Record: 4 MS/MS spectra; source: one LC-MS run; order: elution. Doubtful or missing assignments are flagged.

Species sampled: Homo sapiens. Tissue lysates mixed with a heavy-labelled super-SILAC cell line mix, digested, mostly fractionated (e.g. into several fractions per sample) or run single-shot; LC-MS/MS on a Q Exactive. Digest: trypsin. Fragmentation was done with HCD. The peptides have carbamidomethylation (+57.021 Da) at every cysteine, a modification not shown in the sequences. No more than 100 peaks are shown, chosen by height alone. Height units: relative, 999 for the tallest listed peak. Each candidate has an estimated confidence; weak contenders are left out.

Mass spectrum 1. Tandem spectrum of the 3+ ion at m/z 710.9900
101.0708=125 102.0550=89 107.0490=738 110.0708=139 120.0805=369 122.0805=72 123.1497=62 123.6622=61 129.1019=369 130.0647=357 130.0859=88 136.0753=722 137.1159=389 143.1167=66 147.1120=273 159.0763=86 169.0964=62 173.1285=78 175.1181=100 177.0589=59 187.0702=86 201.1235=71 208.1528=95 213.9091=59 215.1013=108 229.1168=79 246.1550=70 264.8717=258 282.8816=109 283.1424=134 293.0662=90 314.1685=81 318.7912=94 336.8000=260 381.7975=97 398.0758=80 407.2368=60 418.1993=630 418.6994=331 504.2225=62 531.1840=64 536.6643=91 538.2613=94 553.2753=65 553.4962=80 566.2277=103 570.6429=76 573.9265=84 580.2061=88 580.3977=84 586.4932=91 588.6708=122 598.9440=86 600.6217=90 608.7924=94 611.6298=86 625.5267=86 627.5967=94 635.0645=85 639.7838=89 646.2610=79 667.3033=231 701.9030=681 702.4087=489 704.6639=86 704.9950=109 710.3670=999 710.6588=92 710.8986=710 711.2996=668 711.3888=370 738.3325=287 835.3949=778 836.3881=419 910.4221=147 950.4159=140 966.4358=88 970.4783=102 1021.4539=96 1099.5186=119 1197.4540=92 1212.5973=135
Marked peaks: 175.12 y1+ +R, 246.16 y2+ +A, 538.26 y4+ +EY, 667.30 y5+ +E, 738.33 y6+ +A, 835.39 y7+ +P, 418.20 y7++, 950.42 y8+ +D, 1021.45 y9+ +A, 215.10 b2+ +VD, 639.78 b12-H2O++, 101.07 imm Q, 102.06 imm E, 110.07 imm H, 136.08 imm Y, 418.70 y7++ iso1
Proposed peptide: VDQALHTQ(+0.98)TDADPAEEYAR
Certainty: low, 45%
Alternatives: VDQ(+0.98)ALHTQTDADPAEEYAR - low, 40%; VDQALHTQTDADPAEEYAR picked at isotope +1 - very low, 15%

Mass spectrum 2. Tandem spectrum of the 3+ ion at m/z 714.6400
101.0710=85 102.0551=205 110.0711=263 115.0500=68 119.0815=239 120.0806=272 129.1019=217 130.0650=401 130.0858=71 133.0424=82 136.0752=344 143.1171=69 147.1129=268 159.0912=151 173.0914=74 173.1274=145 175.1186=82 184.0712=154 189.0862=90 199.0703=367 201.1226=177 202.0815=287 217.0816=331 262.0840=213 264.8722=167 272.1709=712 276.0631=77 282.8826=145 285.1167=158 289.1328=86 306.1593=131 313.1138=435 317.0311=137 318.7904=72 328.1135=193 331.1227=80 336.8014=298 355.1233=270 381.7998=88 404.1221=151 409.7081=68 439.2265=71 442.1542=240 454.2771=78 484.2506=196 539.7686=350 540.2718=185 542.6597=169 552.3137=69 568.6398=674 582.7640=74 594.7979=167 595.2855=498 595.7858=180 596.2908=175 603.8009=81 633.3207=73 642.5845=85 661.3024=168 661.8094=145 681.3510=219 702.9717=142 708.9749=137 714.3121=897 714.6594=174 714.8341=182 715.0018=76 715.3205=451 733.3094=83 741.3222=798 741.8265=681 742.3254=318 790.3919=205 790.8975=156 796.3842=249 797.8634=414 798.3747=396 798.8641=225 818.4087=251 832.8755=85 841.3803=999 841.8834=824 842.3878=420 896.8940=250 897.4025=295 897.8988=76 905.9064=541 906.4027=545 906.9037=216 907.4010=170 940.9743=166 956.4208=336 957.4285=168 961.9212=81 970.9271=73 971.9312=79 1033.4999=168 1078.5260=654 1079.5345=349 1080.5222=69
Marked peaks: 175.12 y1+ +R, 439.23 y3+ +YT, 552.31 y4+ +I, 681.35 y5+ +E, 818.41 y6+ +H, 409.71 y6++, 1078.53 y8+ +PY, 539.77 y8++, 603.80 y9++ +Q, 661.30 y10++ +D, 741.32 y11++ +C, 797.86 y12++ +L, 841.38 y13++ +S, 905.91 y14++ +E, 115.05 b2+ +GG, 202.08 b3+ +S, 331.12 b4+ +E, 594.80 y9-H2O++, 595.29 y9-NH3++, 832.88 y13-NH3++, 896.89 y14-H2O++, 961.92 y15-NH3++, 184.07 b3-H2O+, 313.11 b4-H2O+, 442.15 b5-H2O+, 714.31 precursor+++, 173.13 internal SL-CO, 189.09 internal SE-CO, 199.07 internal SE-H2O, 201.12 internal SL, 217.08 internal SE, 276.06 internal CD, 404.12 internal CDQ, 101.07 imm Q, 102.06 imm E, 110.07 imm H, 133.04 imm C(cam), 136.08 imm Y, 540.27 y8++ iso1, 595.79 y9-NH3++ iso1, 596.29 y9-NH3++ iso2, 661.81 y10++ iso1, 741.83 y11++ iso1, 742.33 y11++ iso2, 841.88 y13++ iso1, 842.39 y13++ iso2, 897.40 y14-H2O++ iso1, 897.90 y14-H2O++ iso2, 906.40 y14++ iso1, 906.90 y14++ iso2, 907.40 y14++ iso3, 1079.53 y8+ iso1
Proposed peptide: GGSEESLCDQPYHEIYTR picked at isotope +1
Certainty: fairly high, 90%

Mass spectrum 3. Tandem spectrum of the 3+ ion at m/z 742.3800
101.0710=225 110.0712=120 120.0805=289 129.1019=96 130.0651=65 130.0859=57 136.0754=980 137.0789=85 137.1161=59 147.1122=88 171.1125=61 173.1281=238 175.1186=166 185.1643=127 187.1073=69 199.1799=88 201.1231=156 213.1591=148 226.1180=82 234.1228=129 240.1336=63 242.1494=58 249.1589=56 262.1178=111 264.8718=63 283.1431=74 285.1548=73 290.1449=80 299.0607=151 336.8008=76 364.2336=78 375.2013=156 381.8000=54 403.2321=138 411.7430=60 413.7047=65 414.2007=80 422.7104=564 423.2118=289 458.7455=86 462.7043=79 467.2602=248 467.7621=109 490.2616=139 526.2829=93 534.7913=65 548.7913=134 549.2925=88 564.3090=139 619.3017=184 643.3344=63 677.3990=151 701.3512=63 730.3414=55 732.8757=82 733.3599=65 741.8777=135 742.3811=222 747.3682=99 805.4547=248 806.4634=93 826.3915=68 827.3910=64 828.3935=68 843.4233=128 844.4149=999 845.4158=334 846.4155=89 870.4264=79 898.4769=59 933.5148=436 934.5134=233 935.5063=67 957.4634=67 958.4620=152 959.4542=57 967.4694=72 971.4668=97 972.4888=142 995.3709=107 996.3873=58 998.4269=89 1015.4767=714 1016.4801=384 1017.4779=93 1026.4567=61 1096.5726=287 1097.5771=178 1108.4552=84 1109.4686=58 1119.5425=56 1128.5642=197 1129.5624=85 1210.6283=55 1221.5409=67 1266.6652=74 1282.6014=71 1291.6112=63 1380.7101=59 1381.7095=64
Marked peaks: 175.12 y1+ +R, 290.14 y2+ +D, 403.23 y3+ +L, 490.26 y4+ +S, 619.30 y5+ +E, 747.37 y6+ +Q, 844.41 y7+ +P, 422.71 y7++, 958.46 y8+ +N, 1015.48 y9+ +G, 1128.56 y10+ +L, 1291.61 y11+ +Y, 364.23 b3+ +ILH, 564.31 b5+ +AE, 677.40 b6+ +L, 805.45 b7+ +Q, 933.51 b8+ +Q, 467.26 b8++, 1096.57 b9+ +Y, 548.79 b9++, 1266.67 b11+ +LG, 1380.71 b12+ +N, 730.34 y6-NH3+, 413.70 y7-H2O++, 414.20 y7-NH3++, 458.75 b8-NH3++, 199.18 a2+, 171.11 internal LG, 173.13 internal SL-CO, 201.12 internal SL, 226.12 internal PQ, 242.15 internal LQ, 285.15 internal LGN, 101.07 imm Q, 110.07 imm H, 136.08 imm Y, 137.08 imm Y iso1, 423.21 y7++ iso1, 467.76 b8++ iso1, 549.29 b9++ iso1, 806.46 b7+ iso1, 845.42 y7+ iso1, 846.42 y7+ iso2, 934.51 b8+ iso1, 1016.48 y9+ iso1, 1017.48 y9+ iso2, 1097.58 b9+ iso1, 1129.56 y10+ iso1, 1381.71 b12+ iso1
Proposed peptide: ILHAELQQYLGNPQESLDR picked at isotope +1
Certainty: fairly high, 90%

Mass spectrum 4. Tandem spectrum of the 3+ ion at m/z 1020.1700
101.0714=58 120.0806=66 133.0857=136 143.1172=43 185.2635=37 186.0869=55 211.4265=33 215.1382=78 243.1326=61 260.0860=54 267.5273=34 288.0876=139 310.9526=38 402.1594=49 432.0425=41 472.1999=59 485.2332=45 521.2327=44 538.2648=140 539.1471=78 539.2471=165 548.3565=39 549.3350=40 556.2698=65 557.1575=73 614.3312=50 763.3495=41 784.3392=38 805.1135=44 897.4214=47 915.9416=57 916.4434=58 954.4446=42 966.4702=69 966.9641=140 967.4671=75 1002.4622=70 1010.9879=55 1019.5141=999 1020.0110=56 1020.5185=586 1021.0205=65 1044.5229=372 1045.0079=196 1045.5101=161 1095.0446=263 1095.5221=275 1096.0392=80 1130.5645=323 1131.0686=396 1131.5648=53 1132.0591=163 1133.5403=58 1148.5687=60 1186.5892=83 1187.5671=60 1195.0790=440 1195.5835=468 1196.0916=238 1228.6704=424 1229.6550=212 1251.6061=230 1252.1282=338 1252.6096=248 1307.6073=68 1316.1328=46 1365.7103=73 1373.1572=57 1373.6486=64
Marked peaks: 548.36 y4+, 1228.67 y11+, 1365.71 y12+ +H, 915.94 y16++, 966.47 y17++ +T, 1044.52 y19++ +GV, 1095.04 y20++ +T, 1130.56 y21++ +A, 1195.08 y22++ +E, 1251.61 y23++ +L, 243.13 b2+ +EL, 556.27 b5+ +ANQ, 1186.59 y22-NH3++, 538.26 b5-H2O+, 539.25 b5-NH3+, 215.14 a2+, 186.09 internal AN, 485.23 internal NQLE, 101.07 imm Q, 120.08 imm F, 916.44 y16++ iso1, 966.96 y17++ iso1, 967.47 y17++ iso2, 1131.07 y21++ iso1, 1131.56 y21++ iso2, 1195.58 y22++ iso1, 1196.09 y22++ iso2
Proposed peptide: ELANQLEATGVTCYAAHPGPVNSELFLR picked at isotope +1
Certainty: medium, 80%
Alternatives: ELAN(+0.98)QLEATGVTCYAAHPGPVNSELFLR - very low, 5%; other - very low, 15%
A deamidated peptide is hard to tell from a heavier isotope of the unmodified one.